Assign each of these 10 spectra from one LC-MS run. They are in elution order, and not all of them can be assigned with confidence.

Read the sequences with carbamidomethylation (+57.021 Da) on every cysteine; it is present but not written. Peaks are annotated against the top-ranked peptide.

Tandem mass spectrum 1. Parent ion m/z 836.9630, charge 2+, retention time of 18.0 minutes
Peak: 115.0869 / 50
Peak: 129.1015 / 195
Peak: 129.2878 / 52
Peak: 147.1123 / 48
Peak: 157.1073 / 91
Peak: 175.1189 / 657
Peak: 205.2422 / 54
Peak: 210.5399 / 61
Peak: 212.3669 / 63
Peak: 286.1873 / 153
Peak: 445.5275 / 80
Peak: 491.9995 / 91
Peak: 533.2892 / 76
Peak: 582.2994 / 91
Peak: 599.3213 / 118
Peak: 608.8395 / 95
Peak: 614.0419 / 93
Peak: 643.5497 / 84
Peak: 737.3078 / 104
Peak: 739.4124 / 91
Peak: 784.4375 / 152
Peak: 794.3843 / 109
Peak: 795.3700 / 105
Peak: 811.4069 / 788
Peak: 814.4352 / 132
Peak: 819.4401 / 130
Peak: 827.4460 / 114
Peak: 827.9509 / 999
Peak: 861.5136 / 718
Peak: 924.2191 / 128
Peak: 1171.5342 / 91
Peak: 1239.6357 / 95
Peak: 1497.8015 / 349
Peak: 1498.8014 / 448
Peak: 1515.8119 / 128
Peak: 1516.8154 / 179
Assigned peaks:
y1-H2O	157.11
y1	175.12
y2-NH3	286.19
b6-NH3	582.30
b6	599.32
b8-NH3	794.38
b8	811.41
precursor-NH3^2	827.95
y8	861.51
b15	1497.80
b15 M+1	1498.80
y15	1515.81
y15 M+1	1516.82
ID: RGAISNPDGTISSIKR at M+1 (0.90)
Mods: none | Bonds covered: 4 of 15 | Observed mass: 1671.911 Da (M+1 peak)

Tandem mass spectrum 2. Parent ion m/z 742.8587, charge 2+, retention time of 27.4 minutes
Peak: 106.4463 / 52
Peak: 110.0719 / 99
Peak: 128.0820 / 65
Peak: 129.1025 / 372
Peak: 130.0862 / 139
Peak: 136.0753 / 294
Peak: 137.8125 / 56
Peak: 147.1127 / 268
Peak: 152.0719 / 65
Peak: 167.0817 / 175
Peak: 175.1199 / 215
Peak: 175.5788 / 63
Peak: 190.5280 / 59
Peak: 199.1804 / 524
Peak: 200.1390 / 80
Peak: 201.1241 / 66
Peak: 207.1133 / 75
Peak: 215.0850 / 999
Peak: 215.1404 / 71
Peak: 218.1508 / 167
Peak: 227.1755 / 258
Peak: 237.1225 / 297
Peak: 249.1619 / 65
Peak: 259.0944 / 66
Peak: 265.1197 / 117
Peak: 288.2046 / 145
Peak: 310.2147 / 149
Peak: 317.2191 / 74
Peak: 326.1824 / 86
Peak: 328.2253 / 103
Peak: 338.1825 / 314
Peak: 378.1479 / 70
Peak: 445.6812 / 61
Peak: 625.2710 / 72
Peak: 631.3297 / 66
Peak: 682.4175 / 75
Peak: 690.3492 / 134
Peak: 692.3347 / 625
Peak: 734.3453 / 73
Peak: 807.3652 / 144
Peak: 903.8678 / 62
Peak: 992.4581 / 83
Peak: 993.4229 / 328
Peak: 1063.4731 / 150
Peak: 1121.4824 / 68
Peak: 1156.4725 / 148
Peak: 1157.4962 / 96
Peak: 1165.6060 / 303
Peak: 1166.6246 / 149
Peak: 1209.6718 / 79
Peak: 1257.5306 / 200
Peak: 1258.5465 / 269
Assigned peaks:
imm(Y)	136.08
y1	175.12
a2	199.18
b2	227.18
b3-H2O	310.21
b3	328.23
y2	338.18
y6	692.33
y7	807.37
y9	993.42
y10	1156.47
y11	1257.53
ID: IITYGEDPAADYR at M+1 (0.99)
Mods: none | Bonds covered: 7 of 12 | Observed mass: 1483.703 Da (M+1 peak)

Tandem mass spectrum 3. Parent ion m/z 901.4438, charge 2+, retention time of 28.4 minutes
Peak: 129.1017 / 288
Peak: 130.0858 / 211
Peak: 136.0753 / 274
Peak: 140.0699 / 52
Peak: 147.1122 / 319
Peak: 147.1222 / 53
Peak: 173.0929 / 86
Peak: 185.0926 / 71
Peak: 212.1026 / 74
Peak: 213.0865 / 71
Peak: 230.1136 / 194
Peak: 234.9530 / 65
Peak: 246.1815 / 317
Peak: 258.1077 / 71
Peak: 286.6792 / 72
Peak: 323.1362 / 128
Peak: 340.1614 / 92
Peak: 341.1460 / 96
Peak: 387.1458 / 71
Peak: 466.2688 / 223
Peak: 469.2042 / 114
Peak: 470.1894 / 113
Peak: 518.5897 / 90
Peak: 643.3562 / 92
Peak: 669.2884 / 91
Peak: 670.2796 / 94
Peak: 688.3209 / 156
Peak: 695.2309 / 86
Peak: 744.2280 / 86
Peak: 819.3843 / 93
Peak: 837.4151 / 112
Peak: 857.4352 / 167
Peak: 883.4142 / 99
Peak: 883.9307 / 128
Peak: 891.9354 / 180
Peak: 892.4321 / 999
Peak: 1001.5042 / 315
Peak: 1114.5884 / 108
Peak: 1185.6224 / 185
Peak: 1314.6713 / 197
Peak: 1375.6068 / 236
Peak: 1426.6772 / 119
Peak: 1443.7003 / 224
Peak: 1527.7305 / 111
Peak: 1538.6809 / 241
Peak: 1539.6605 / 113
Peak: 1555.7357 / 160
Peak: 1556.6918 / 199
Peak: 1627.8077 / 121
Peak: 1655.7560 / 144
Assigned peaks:
y1-H2O	129.10
y1-NH3	130.09
imm(Y)	136.08
y1	147.11
b2-H2O	212.10
b2-NH3	213.09
b2	230.11
y2	246.18
internal-QE	258.11
b3-H2O	340.16
b3-NH3	341.15
y4	466.27
b4-H2O	469.20
b4-NH3	470.19
b6-H2O	669.29
b12-NH3^2	688.32
b14-NH3^2	819.38
precursor-H2O^2	891.94
precursor-NH3^2	892.43
y8	1001.50
y9	1114.59
y10	1185.62
y11	1314.67
b12-NH3	1375.61
y12-NH3	1426.68
y12	1443.70
b13-NH3	1538.68
ID: QTQEEAISRYEGYVK at M+1 (0.99)
Mods: none | Bonds covered: 9 of 14 | Observed mass: 1800.873 Da (M+1 peak)

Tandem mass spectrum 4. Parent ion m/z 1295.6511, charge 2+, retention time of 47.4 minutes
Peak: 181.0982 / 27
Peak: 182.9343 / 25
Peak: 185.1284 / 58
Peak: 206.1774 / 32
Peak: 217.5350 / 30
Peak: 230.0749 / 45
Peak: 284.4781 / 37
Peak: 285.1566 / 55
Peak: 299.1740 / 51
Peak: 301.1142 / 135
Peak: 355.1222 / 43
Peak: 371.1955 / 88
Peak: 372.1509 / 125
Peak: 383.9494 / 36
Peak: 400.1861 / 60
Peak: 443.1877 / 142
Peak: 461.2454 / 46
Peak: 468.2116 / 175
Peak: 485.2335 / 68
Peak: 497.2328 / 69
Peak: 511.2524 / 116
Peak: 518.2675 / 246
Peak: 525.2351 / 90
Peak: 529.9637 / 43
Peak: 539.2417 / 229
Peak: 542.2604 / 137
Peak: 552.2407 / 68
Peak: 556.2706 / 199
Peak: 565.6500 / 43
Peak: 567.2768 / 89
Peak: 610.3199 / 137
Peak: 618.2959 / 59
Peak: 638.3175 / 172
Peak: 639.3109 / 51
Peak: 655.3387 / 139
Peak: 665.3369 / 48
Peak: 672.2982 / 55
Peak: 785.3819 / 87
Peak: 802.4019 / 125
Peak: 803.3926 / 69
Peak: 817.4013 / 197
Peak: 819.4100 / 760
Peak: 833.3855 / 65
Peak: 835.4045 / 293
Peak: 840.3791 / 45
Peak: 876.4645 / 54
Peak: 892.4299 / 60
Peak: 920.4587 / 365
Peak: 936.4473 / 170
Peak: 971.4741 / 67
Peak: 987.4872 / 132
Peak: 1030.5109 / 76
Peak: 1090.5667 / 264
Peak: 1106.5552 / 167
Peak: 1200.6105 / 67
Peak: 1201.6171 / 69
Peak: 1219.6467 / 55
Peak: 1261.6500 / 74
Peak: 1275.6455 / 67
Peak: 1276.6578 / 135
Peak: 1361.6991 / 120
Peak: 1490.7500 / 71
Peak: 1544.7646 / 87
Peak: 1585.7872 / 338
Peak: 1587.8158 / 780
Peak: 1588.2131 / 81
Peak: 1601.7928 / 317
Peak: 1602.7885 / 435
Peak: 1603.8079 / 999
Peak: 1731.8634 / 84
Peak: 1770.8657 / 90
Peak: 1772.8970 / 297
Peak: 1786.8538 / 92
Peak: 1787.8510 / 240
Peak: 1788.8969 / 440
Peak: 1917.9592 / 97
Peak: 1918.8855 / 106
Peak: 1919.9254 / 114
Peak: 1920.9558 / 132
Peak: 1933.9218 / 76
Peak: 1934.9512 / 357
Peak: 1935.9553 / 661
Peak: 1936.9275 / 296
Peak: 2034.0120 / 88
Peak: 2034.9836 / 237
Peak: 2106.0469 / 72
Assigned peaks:
b2	185.13
internal-DN	230.07
internal-NAV	285.16
internal-ADN	301.11
b4	371.20
internal-AADN	372.15
y4	461.25
b5-NH3	468.21
b5	485.23
y5	518.27
b6-NH3	539.24
b6	556.27
b7-NH3	638.32
b7	655.34
y6	665.34
b8-NH3	785.38
b8	802.40
y8-H2O	817.40
y8	835.40
y9	936.45
b10	987.49
y11	1106.56
y12-H2O	1201.62
y12	1219.65
y13	1276.66
y16-H2O	1585.79
y16	1603.81
y17	1731.86
y18-H2O	1770.87
y18	1788.90
y19-H2O	1917.96
y19	1935.96
y21	2106.05
ID: LAADNAVFGQPETGLGITP[+15.9949]GFGGTQR (0.55) or LAADNAVFGQP[+15.9949]ETGLGITPGFGGTQR (0.10)
Observed mass: 2589.288 Da

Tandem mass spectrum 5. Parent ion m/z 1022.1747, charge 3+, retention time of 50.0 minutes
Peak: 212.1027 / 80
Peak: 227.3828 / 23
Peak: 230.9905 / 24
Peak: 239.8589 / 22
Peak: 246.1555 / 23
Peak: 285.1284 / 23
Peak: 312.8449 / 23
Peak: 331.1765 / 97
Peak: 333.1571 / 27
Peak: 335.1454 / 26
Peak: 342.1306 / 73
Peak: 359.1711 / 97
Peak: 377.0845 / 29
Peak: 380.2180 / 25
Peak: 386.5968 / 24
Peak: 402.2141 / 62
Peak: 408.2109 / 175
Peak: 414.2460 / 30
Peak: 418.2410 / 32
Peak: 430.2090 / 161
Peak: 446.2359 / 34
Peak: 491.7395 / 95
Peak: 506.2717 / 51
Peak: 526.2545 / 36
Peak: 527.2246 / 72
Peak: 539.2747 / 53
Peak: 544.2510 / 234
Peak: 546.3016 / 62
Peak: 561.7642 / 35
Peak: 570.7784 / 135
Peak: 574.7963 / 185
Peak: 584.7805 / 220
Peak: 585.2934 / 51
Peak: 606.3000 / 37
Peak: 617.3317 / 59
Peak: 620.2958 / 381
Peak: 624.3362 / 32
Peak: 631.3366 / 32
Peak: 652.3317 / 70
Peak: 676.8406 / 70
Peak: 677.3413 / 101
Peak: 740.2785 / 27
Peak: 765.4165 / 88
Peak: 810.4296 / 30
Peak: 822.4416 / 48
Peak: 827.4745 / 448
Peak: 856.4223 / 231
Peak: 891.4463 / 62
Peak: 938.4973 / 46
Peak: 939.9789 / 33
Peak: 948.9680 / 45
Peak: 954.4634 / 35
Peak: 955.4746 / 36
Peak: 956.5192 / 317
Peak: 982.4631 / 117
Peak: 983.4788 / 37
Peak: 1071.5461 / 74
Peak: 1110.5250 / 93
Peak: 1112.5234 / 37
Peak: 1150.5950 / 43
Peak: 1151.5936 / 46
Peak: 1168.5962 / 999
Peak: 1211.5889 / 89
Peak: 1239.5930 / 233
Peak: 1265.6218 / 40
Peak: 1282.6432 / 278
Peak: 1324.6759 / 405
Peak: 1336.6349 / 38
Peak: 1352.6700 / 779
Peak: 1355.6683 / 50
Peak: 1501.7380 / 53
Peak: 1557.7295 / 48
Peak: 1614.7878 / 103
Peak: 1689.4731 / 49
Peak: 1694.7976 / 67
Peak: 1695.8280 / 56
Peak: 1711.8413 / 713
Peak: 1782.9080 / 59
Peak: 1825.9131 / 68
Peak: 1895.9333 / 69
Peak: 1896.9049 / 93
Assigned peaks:
internal-NP	212.10
y2	246.16
internal-FAN	333.16
internal-PDE	342.13
internal-PGGF	359.17
a4	380.22
b4	408.21
y8^2	414.25
y4	418.24
internal-FANP	430.21
b9^2	491.74
internal-PGGFAN	544.25
y5	546.30
b10^2	584.78
y6	617.33
b11^2	620.30
a6	624.34
b6	652.33
b12^2	676.84
y13^2	677.34
b7	765.42
b8	822.44
y8	827.47
y17^2	856.42
b17^2	891.45
y9-H2O	938.50
y19-NH3^2	939.98
y9	956.52
b9	982.46
y10	1071.55
y21-H2O^2	1112.52
y11-H2O	1150.60
y11-H2O M+1	1151.59
y11	1168.60
a11	1211.59
b11	1239.59
y12-NH3	1265.62
y12	1282.64
a12	1324.68
y13-NH3	1336.63
b12	1352.67
y16	1614.79
y17-NH3	1694.80
y17	1711.84
b18	1895.93
ID: RGGHPFLGCWALPGGFANPDEPLAQTAAR at M+1 (0.99)
Mods: only the fixed ones | Bonds covered: 19 of 28 | Observed mass: 3063.502 Da (M+1 peak)

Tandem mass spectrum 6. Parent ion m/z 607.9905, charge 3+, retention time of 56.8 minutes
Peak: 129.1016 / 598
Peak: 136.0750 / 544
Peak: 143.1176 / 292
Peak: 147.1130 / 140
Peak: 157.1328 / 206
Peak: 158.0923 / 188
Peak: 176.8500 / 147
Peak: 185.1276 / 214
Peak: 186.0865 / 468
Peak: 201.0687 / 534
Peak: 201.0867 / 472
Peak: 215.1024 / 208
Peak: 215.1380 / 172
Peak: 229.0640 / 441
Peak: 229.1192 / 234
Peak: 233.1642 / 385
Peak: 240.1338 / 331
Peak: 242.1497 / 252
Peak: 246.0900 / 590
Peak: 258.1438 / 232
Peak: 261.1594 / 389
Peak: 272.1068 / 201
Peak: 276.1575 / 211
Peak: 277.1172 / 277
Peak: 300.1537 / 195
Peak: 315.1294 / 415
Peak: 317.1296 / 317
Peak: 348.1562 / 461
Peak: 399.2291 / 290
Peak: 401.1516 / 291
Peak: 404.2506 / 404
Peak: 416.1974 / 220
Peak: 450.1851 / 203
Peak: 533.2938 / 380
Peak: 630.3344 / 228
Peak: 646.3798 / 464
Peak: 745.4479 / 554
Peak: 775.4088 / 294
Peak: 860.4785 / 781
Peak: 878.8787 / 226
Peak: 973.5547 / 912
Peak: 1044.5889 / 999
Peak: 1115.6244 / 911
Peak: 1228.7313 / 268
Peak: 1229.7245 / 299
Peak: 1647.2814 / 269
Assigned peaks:
y1-H2O	129.10
y1	147.11
internal-LA-CO	157.13
internal-NA-CO	158.09
internal-LA	185.13
internal-NA	186.09
internal-AE	201.09
internal-DV	215.10
b2-NH3	229.06
internal-LD	229.12
internal-FL-CO	233.16
b2	246.09
y2-H2O	258.14
internal-FL	261.16
y2	276.16
internal-EF	277.12
internal-ALD	300.15
internal-NAE	315.13
b3	317.13
internal-AEF	348.16
y3	404.25
y4	533.29
y5	646.38
y6	745.45
y7	860.48
y8	973.55
y9	1044.59
y10	1115.62
y11	1228.73
y11 M+1	1229.72
ID: MNAEFLAALDVLEKEK at M+1 (0.99)
Mods: none | Bonds covered: 13 of 15 | Observed mass: 1820.950 Da (M+1 peak)

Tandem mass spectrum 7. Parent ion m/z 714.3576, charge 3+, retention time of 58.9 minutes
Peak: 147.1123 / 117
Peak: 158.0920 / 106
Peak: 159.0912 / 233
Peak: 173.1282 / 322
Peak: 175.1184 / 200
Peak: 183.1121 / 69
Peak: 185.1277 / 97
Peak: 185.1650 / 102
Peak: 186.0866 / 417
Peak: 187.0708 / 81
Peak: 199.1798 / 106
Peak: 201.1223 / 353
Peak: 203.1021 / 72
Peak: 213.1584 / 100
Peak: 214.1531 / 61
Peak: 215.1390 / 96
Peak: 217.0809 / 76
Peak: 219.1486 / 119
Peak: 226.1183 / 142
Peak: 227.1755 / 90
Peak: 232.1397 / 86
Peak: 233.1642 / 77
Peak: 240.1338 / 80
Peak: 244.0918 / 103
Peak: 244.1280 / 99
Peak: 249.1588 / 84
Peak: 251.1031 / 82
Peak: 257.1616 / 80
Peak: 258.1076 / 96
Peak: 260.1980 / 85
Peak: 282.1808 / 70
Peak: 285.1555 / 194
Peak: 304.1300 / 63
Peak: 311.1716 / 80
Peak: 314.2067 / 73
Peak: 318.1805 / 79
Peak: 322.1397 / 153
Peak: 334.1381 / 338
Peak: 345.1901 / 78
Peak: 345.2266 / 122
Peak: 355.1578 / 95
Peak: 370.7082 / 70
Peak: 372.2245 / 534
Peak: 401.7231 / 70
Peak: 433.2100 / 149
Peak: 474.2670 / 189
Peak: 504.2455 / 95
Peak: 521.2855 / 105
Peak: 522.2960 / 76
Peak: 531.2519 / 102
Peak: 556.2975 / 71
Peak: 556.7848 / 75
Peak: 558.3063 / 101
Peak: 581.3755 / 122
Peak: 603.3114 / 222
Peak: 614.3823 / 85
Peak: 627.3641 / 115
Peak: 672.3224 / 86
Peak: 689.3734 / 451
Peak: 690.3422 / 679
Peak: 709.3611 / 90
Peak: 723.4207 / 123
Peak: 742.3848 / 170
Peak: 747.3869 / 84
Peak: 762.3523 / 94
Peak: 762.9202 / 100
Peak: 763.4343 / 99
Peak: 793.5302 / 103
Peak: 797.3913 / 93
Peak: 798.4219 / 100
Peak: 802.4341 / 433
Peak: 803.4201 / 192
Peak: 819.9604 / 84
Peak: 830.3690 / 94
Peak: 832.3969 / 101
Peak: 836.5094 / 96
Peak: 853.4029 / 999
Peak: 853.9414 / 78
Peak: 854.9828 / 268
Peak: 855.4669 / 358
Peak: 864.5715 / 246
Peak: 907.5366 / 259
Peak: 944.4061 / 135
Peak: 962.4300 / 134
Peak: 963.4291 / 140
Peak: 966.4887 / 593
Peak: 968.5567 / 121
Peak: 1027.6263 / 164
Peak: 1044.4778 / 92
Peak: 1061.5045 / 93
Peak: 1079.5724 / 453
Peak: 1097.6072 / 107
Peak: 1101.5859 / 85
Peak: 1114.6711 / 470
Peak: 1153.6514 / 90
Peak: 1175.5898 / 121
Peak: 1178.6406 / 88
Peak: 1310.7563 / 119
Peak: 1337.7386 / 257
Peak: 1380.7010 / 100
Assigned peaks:
y1-NH3	158.09
y1	175.12
y2	232.14
b2	258.11
internal-GFI	318.18
internal-EGF	334.14
y3	345.23
internal-GFID	433.21
y4	474.27
y5	603.31
y6-H2O	672.32
y6	690.34
b8-H2O	830.37
y7	853.40
b9-H2O	944.41
b9	962.43
b9 M+1	963.43
y8	966.49
b10-NH3	1044.48
b10	1061.50
y9	1079.57
y10	1178.64
ID: QEGFIDASNVLLYSEELGR at M+1 (0.99)
Mods: none | Bonds covered: 11 of 18 | Observed mass: 2140.051 Da (M+1 peak)

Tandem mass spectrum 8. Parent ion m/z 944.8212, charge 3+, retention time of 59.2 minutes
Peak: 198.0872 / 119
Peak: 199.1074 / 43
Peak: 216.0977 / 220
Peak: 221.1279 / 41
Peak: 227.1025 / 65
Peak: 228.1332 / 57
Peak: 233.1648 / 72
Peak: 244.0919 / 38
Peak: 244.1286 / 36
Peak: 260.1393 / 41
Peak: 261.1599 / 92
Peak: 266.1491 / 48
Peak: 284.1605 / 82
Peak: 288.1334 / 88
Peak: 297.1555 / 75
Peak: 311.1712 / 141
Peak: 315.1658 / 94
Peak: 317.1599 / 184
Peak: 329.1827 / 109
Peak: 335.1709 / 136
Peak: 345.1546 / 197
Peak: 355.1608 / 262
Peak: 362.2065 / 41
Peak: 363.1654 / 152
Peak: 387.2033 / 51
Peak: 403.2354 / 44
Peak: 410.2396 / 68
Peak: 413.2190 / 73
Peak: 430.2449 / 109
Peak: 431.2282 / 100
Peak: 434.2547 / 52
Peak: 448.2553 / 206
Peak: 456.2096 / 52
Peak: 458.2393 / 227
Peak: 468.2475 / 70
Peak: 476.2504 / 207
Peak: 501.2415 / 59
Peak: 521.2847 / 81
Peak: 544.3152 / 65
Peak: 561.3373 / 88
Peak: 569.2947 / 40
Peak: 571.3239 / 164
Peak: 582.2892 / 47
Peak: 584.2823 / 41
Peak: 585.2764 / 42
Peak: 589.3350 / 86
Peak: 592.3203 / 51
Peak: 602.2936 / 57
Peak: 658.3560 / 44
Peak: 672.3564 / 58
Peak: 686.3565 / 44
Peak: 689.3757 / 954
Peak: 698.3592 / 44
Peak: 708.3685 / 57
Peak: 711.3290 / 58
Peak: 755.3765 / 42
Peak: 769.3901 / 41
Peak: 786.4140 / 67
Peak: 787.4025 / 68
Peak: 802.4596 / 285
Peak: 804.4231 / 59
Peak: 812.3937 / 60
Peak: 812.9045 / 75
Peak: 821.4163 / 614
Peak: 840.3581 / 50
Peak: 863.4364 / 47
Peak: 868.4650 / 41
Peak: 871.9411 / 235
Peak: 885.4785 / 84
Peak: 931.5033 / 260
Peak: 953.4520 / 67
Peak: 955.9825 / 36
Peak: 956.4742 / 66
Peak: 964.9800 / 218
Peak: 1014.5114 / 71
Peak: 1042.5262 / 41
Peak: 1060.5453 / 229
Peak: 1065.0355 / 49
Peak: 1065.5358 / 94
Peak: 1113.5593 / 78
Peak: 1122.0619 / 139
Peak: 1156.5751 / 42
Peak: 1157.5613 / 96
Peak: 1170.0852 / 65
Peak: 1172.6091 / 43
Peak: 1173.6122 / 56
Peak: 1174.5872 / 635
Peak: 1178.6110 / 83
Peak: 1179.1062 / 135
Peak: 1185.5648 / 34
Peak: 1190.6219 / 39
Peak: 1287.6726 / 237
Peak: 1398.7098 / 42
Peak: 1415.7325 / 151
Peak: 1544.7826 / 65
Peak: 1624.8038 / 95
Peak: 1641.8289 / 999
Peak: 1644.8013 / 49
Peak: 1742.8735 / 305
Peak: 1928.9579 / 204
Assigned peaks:
b3-H2O	198.09
internal-TP	199.11
b3	216.10
internal-PE	227.10
internal-LN	228.13
internal-FL-CO	233.16
internal-NE	244.09
internal-WT-CO	260.14
internal-FL	261.16
internal-WT	288.13
internal-NTV-H2O	297.16
internal-LNT-H2O	311.17
internal-NTV	315.17
internal-LNT	329.18
a4	335.17
b4-H2O	345.15
internal-PEQ	355.16
internal-TFL	362.21
b4	363.17
internal-TVW	387.20
y3	434.25
a5	448.26
internal-TPEQ	456.21
b5-H2O	458.24
internal-PEQI	468.25
b5	476.25
internal-NTVW	501.24
y4	521.28
a6	561.34
b6-H2O	571.32
internal-PEQIN	582.29
b6	589.34
y5	592.32
b7-NH3	686.36
y6	689.38
y12^2	708.37
internal-PEQINE	711.33
b8-H2O	786.41
b8-NH3	787.40
y7	802.46
b8	804.42
y14-NH3^2	812.90
y14^2	821.42
y15^2	871.94
b9-H2O	885.48
y8	931.50
y16-H2O^2	955.98
y16-NH3^2	956.47
y16^2	964.98
y17^2	1014.51
y9-H2O	1042.53
y9	1060.55
y18^2	1065.04
y18^2 M+1	1065.54
y19^2	1122.06
y10-H2O	1156.58
y10-NH3	1157.56
y20-NH3^2	1170.09
b11-H2O	1172.61
b11-H2O M+1	1173.61
y10	1174.59
y20^2	1178.61
y20^2 M+1	1179.11
b11	1190.62
b12	1287.67
b13-H2O	1398.71
y12	1415.73
b14	1544.78
y14-NH3	1624.80
y14	1641.83
y15	1742.87
y16	1928.96
ID: GGTFLLNTVWTPEQINEELPASMKR at M+1 (0.99)
Mods: none | Bonds covered: 20 of 24 | Observed mass: 2831.442 Da (M+1 peak)

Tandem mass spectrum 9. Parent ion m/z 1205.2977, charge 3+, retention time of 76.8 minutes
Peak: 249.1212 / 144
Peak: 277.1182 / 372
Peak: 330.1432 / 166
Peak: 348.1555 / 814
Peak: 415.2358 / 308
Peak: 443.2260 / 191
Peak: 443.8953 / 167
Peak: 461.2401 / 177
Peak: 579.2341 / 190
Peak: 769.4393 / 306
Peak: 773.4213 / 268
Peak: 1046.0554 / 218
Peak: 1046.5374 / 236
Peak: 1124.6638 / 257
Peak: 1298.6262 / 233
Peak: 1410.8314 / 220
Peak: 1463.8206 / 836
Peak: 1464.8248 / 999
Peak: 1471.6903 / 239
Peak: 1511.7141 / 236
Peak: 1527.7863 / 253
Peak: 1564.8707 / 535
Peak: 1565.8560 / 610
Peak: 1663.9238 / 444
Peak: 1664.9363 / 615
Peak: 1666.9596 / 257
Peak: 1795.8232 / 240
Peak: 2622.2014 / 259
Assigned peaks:
a2	249.12
b2	277.12
b3-H2O	330.14
b3	348.16
b4-H2O	443.23
b4	461.24
y6	769.44
b7	773.42
y9	1124.66
y12	1463.82
y12 M+1	1464.82
y13	1564.87
y14	1663.92
y14 M+1	1664.94
ID: EFAIVNVGDLNAFDENTVVTPELLLEYGFVRK at M+2 (0.85)
Mods: none | Bonds covered: 9 of 31 | Observed mass: 3612.871 Da (M+2 peak)

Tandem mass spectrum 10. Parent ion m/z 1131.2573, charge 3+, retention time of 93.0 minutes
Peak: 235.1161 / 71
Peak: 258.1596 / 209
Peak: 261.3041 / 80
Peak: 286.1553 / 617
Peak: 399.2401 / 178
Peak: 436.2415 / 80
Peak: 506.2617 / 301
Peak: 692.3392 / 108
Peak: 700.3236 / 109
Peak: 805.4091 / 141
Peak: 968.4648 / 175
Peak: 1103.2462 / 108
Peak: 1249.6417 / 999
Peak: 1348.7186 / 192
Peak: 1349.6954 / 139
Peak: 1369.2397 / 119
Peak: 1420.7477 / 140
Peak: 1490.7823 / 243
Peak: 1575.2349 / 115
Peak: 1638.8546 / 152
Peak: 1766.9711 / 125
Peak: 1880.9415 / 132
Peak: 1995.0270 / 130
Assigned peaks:
a2	258.16
b2	286.16
b3	399.24
y4	506.26
y7	805.41
y8	968.46
y11	1249.64
y12	1348.72
y14	1490.78
y17	1880.94
ID: VWIIDDAATIDALIDQFAAVPALYIADGHHR at M+1 (0.90)
Mods: none | Bonds covered: 9 of 30 | Observed mass: 3390.750 Da (M+1 peak)

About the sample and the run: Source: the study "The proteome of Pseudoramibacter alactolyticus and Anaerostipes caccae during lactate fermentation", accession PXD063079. The study covers Anaerostipes caccae and Pseudoramibacter alactolyticus. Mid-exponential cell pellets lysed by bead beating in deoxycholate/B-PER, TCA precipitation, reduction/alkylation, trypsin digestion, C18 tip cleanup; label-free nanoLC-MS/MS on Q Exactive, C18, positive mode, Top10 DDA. The sample: material: cells; time: mid-exponential phase. Digest: trypsin. Acquired on Q Exactive with HCD.